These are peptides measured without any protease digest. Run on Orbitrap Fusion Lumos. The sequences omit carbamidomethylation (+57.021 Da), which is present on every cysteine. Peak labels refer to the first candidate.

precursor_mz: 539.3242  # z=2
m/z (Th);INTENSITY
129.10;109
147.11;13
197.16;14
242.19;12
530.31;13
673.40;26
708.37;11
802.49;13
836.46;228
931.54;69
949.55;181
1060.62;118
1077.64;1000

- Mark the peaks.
  147.11 y1 +K; 673.40 y6; 836.46 y7 +Y; 949.55 y8 +I; 242.19 b2 +KI; 802.49 b7; 931.54 b8 +E; 129.10 y1-H2O; 530.31 precursor-H2O²⁺; 1077.64 precursor

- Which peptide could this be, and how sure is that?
  KIYGRALEK
Conf.: 0.99
Close rivals: -

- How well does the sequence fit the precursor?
  Computed m/z 539.3244, giving -0.4 ppm error.

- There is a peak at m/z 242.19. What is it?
  For m/z 242.19, the assignment is b2: the first 2 residues (KI), charge 1+.